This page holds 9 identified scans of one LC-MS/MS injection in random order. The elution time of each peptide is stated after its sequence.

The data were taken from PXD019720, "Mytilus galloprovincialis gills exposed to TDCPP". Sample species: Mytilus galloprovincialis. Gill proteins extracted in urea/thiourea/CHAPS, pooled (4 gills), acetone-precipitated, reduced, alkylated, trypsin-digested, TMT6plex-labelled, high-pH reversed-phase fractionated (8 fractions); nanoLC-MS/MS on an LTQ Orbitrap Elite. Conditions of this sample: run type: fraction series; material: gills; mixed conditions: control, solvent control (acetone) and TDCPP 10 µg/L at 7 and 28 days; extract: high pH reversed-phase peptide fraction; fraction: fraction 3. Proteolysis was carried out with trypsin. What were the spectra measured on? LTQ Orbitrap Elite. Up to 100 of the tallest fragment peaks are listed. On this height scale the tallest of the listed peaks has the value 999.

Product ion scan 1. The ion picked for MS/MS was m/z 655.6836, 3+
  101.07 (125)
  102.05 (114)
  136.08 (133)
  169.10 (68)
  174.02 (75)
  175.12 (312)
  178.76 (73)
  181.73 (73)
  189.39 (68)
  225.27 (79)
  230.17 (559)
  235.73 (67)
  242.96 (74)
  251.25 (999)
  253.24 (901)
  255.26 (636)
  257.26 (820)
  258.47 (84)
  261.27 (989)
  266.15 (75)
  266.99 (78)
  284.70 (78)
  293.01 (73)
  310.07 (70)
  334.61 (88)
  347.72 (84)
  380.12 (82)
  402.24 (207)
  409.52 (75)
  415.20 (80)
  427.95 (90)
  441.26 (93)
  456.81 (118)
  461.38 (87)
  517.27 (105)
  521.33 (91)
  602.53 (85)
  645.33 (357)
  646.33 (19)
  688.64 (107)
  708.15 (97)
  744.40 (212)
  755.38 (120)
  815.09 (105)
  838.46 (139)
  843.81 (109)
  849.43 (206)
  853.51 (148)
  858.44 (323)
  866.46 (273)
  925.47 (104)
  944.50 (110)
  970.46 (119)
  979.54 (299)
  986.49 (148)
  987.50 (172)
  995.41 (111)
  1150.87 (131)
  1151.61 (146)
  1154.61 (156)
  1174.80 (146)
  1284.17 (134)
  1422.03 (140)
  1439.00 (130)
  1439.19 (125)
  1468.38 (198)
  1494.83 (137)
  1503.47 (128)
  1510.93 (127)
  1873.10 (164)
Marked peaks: 175.12 y1 | 402.24 y3 | 517.27 y4 | 645.33 y5 | 744.40 y6 | 858.44 y7 | 986.49 y8 | 866.46 b5 | 979.54 b6 | 849.43 b5-NH3 | 838.46 a5 | 101.07 Q immonium | 102.05 E immonium | 136.08 Y immonium | 230.17 whole tag
Call: (+229.16)-RSYTELQNVQDQVR [0.99]
tR = 81.9 min

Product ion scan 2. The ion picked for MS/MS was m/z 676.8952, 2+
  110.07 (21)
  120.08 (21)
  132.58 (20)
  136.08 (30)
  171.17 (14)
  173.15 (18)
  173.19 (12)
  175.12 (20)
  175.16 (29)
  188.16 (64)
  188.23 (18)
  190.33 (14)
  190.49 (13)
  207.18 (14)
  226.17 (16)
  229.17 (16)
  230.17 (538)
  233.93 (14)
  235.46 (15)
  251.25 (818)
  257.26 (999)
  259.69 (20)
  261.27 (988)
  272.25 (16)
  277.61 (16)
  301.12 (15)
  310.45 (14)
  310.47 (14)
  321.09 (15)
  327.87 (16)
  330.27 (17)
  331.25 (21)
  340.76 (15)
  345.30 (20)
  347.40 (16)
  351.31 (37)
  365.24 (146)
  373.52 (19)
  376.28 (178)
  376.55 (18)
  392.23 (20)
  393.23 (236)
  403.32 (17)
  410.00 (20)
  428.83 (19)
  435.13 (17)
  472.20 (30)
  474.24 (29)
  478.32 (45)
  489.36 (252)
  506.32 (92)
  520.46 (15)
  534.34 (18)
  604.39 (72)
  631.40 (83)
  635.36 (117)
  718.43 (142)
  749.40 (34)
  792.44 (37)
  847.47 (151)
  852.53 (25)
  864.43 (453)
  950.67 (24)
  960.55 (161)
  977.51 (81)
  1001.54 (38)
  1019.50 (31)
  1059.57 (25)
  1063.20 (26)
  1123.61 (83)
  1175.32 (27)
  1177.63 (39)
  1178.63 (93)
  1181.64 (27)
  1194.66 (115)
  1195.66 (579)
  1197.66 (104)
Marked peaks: 376.28 y1 | 489.36 y2 | 604.39 y3 | 718.43 y4 | 847.47 y5 | 960.55 y6 | 393.23 b1 | 506.32 b2 | 635.36 b3 | 749.40 b4 | 864.43 b5 | 977.51 b6 | 365.24 a1 | 478.32 a2 | 472.20 int(IEND) | 136.08 Y immonium | 230.17 whole tag
Call: (+229.16)-YIENDIK(+229.16) [0.99]
tR = 99.2 min

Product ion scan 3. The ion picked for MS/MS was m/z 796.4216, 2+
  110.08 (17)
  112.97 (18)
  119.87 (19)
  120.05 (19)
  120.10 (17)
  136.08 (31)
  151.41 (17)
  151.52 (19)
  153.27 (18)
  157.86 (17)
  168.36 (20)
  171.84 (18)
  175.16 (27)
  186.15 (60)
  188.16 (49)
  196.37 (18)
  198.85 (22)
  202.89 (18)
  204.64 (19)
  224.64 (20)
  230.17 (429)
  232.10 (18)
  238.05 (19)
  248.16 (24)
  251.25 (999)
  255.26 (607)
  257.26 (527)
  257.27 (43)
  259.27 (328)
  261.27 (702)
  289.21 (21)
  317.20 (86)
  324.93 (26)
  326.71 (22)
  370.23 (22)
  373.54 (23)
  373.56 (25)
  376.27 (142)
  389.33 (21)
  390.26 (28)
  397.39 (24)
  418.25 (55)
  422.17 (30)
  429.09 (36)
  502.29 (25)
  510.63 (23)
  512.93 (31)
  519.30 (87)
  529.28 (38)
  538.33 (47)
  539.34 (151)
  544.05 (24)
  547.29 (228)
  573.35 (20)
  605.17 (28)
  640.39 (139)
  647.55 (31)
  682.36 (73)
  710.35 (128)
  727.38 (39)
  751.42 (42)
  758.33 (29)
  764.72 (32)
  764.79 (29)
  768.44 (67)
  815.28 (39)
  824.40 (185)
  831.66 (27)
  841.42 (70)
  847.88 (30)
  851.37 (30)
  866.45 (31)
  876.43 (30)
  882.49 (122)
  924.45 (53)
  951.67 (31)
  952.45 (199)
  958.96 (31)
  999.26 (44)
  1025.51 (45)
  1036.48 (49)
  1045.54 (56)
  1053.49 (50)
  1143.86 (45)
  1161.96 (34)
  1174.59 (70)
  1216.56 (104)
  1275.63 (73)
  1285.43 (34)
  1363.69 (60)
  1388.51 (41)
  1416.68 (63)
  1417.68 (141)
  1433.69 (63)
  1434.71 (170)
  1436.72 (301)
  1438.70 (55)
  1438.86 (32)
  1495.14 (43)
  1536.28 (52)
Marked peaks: 376.27 y1 | 539.34 y2 | 640.39 y3 | 768.44 y4 | 882.49 y5 | 1045.54 y6 | 1174.59 y7 | 1275.63 y8 | 317.20 b1 | 418.25 b2 | 547.29 b3 | 710.35 b4 | 824.40 b5 | 952.45 b6 | 1053.49 b7 | 1216.56 b8 | 751.42 y4-NH3 | 529.28 b3-H2O | 1036.48 b7-NH3 | 289.21 a1 | 390.26 a2 | 519.30 a3 | 682.36 a4 | 924.45 a6 | 1025.51 a7 | 136.08 Y immonium | 230.17 whole tag
Call: (+229.16)-STEYNQTYK(+229.16) [0.99]
tR = 68.4 min

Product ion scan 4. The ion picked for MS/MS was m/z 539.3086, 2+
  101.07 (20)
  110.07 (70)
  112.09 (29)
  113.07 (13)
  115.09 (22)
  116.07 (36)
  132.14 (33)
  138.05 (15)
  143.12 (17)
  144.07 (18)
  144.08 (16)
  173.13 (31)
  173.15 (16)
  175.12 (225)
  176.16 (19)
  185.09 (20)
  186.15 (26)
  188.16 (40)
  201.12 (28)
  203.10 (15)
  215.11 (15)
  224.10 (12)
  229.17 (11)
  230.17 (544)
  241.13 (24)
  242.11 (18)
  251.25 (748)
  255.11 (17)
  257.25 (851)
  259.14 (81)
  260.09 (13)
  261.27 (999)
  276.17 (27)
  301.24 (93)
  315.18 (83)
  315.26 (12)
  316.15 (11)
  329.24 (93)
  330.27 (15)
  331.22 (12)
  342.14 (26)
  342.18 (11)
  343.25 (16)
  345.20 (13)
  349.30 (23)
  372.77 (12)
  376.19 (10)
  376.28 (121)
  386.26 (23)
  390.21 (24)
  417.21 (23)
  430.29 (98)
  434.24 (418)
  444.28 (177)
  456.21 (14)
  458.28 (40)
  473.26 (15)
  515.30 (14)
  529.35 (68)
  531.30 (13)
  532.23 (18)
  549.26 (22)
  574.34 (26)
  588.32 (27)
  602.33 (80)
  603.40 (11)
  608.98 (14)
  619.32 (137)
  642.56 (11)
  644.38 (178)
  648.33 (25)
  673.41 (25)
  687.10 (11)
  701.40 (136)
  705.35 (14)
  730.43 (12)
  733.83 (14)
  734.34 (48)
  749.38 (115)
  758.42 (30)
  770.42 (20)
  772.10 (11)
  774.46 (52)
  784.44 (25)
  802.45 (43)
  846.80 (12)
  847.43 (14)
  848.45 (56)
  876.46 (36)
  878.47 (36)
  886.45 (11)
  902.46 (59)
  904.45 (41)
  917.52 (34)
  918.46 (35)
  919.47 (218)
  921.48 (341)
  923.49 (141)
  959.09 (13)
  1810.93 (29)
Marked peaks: 175.12 y1 | 276.17 y2 | 434.24 y4 | 549.26 y5 | 648.33 y6 | 749.38 y7 | 329.24 b1 | 430.29 b2 | 529.35 b3 | 644.38 b4 | 701.40 b5 | 802.45 b6 | 259.14 y2-NH3 | 417.21 y4-NH3 | 532.23 y5-NH3 | 784.44 b6-H2O | 301.24 a1 | 673.41 a5 | 774.46 a6 | 316.15 int(TVD) | 112.09 R-NH3 immonium | 230.17 whole tag
Call: (+229.16)-VTVDGTTR [0.99]
tR = 51.1 min

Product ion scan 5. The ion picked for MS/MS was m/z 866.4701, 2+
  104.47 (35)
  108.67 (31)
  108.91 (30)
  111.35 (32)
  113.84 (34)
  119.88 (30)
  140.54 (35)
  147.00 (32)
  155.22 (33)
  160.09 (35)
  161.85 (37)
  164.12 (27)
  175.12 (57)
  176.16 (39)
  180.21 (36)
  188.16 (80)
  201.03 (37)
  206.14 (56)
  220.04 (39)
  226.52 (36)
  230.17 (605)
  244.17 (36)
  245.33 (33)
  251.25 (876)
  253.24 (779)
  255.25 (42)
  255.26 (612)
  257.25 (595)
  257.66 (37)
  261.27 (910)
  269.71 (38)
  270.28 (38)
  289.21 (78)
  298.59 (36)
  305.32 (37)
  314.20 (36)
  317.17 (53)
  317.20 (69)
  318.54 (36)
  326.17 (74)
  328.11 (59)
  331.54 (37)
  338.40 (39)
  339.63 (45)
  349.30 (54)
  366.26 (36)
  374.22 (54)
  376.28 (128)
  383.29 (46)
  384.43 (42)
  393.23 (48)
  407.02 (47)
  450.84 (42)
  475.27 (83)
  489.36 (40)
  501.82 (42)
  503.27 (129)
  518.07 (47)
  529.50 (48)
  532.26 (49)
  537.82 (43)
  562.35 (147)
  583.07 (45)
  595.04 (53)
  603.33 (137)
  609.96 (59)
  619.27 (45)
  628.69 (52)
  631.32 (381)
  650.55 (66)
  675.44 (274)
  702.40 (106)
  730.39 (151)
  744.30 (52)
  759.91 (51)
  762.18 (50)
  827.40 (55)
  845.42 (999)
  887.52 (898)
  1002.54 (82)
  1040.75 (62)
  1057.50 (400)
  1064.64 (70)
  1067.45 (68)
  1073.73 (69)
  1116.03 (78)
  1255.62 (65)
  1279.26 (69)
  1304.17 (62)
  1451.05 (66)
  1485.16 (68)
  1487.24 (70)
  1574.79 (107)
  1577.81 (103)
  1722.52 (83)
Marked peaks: 376.28 y1 | 562.35 y2 | 675.44 y3 | 887.52 y5 | 1002.54 y6 | 317.20 b1 | 374.22 b2 | 503.27 b3 | 631.32 b4 | 730.39 b5 | 845.42 b6 | 1057.50 b8 | 827.40 b6-H2O | 289.21 a1 | 475.27 a3 | 603.33 a4 | 702.40 a5 | 326.17 int(PDL) | 328.11 int(DPD) | 230.17 whole tag
Call: (+229.16)-SGEQVDPDLWK(+229.16) [0.99]
tR = 129.6 min

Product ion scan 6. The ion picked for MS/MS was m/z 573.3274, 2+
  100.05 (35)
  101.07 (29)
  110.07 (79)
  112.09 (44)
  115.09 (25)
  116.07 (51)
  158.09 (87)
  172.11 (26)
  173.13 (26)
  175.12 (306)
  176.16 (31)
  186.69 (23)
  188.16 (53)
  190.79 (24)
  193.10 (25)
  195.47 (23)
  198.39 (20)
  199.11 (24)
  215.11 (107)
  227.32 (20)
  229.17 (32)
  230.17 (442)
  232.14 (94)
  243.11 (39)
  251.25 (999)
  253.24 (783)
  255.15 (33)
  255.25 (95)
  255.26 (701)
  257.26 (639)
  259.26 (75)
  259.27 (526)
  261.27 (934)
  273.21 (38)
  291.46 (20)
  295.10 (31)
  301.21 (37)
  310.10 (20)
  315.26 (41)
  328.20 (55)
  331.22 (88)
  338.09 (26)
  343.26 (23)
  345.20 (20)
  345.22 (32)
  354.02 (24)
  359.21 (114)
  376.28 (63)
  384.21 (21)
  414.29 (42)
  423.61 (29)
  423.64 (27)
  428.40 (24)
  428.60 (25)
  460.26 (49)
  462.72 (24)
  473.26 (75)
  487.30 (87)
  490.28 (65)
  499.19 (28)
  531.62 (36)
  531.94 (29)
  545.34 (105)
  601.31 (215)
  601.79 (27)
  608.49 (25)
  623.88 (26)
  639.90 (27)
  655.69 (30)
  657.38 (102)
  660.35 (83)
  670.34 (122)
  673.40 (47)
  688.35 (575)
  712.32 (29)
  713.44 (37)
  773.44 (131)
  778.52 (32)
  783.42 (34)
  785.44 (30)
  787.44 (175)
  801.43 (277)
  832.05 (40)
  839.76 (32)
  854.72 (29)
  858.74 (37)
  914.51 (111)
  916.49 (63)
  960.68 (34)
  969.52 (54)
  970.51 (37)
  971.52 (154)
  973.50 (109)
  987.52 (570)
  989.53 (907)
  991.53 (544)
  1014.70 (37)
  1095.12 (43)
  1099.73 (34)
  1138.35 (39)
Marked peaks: 175.12 y1 | 232.14 y2 | 345.22 y3 | 545.34 y5 | 673.40 y6 | 787.44 y7 | 359.21 b1 | 473.26 b2 | 601.31 b3 | 688.35 b4 | 801.43 b5 | 914.51 b6 | 158.09 y1-NH3 | 215.11 y2-NH3 | 328.20 y3-NH3 | 670.34 b4-H2O | 783.42 b5-H2O | 331.22 a1 | 660.35 a4 | 773.44 a5 | 101.07 Q immonium | 112.09 R-NH3 immonium | 230.17 whole tag
Call: (+229.16)-ENQSILGR [0.99]
tR = 64.0 min

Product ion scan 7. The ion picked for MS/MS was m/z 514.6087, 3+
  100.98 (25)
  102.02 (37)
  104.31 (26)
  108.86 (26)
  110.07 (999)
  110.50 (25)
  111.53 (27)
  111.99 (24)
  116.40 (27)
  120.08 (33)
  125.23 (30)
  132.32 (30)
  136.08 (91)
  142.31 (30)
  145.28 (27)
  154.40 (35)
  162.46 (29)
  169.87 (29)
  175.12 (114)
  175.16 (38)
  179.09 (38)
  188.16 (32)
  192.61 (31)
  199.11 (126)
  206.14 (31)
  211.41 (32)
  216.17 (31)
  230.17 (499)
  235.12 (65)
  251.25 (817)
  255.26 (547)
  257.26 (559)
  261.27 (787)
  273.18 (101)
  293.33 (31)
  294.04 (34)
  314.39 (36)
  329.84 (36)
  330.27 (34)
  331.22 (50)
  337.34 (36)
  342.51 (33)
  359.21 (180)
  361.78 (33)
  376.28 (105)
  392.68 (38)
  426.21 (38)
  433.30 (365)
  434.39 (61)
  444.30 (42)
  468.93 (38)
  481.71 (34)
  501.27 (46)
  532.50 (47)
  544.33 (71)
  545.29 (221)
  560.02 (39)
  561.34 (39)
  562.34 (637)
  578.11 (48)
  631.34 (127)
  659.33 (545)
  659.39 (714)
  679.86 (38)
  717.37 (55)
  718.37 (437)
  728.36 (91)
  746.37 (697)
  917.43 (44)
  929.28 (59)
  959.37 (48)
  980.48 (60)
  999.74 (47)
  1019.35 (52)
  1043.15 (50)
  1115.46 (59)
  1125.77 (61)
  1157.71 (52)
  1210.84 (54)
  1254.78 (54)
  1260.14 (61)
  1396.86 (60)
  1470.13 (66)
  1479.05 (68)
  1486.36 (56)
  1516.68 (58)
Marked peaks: 376.28 y1 | 433.30 y2 | 562.34 y3 | 659.39 y4 | 359.21 b1 | 545.29 b2 | 659.33 b3 | 746.37 b4 | 980.48 b6 | 544.33 y3-H2O | 728.36 b4-H2O | 331.22 a1 | 631.34 a3 | 718.37 a4 | 235.12 int(HP) | 110.07 H immonium | 230.17 whole tag
Call: (+229.16)-EWNSHPEGK(+229.16) [0.99]
tR = 59.1 min

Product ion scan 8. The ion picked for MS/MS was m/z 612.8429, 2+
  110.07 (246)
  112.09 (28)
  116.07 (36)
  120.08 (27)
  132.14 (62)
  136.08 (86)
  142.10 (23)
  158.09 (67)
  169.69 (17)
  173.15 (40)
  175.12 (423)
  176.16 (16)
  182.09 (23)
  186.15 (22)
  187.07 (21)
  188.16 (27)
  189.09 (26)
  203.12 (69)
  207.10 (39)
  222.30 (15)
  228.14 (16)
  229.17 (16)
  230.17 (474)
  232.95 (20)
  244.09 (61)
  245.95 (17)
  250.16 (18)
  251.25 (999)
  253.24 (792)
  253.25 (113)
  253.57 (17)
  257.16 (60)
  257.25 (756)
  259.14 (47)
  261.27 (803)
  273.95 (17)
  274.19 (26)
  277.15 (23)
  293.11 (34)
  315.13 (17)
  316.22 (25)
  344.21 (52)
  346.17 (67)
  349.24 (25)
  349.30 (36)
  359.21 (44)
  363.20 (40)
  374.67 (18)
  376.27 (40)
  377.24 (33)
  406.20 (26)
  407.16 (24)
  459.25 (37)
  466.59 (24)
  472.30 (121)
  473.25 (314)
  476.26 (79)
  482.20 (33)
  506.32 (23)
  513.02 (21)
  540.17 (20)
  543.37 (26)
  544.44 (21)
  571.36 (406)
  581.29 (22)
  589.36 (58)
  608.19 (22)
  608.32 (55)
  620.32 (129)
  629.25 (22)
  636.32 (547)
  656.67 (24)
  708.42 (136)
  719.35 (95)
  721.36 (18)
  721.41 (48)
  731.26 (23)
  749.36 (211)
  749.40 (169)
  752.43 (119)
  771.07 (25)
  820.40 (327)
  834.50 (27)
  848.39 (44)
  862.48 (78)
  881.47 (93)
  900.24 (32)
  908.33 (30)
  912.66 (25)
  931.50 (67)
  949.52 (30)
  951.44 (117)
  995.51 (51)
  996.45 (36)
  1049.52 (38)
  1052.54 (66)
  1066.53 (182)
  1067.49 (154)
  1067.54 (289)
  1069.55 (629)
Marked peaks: 175.12 y1 | 363.20 y3 | 589.36 y5 | 752.43 y6 | 881.47 y7 | 344.21 b1 | 473.25 b2 | 636.32 b3 | 749.40 b4 | 862.48 b5 | 949.52 b6 | 158.09 y1-NH3 | 259.14 y2-NH3 | 346.17 y3-NH3 | 459.25 y4-NH3 | 931.50 b6-H2O | 316.22 a1 | 608.32 a3 | 721.41 a4 | 834.50 a5 | 406.20 int(EYI) | 112.09 R-NH3 immonium | 136.08 Y immonium | 230.17 whole tag
Call: (+229.16)-NEYILSTR [0.99]
Likely interfering peptide: (+229.16)-FENEAMVR [z=2] - 274.19 y2 | 476.26 y4 | 620.32 b3 | 719.35 y6 | 749.36 b4 | 820.40 b5 | 848.39 y7 | 951.44 b6
tR = 87.5 min

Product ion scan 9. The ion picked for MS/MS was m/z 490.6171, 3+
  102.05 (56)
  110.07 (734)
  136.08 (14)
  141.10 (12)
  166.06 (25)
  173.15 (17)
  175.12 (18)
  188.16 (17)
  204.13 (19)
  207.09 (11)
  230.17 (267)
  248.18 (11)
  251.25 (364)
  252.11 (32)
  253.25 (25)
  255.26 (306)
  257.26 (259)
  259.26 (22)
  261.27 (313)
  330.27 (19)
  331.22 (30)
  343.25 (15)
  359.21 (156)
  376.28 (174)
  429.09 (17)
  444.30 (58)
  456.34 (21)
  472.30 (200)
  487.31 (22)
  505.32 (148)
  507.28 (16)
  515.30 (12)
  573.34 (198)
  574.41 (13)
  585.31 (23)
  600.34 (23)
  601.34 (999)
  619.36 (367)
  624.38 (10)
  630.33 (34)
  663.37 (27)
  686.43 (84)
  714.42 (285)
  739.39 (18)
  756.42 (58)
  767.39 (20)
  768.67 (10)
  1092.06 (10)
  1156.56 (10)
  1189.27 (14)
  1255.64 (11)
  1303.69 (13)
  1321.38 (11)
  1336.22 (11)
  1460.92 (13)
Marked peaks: 376.28 y1 | 505.32 y2 | 619.36 y3 | 756.42 y4 | 359.21 b1 | 472.30 b2 | 601.34 b3 | 714.42 b4 | 487.31 y2-H2O | 739.39 y4-NH3 | 331.22 a1 | 444.30 a2 | 573.34 a3 | 686.43 a4 | 252.11 int(HN) | 102.05 E immonium | 110.07 H immonium | 230.17 whole tag
Call: (+229.16)-ELEIHNEK(+229.16) [0.99]
tR = 67.1 min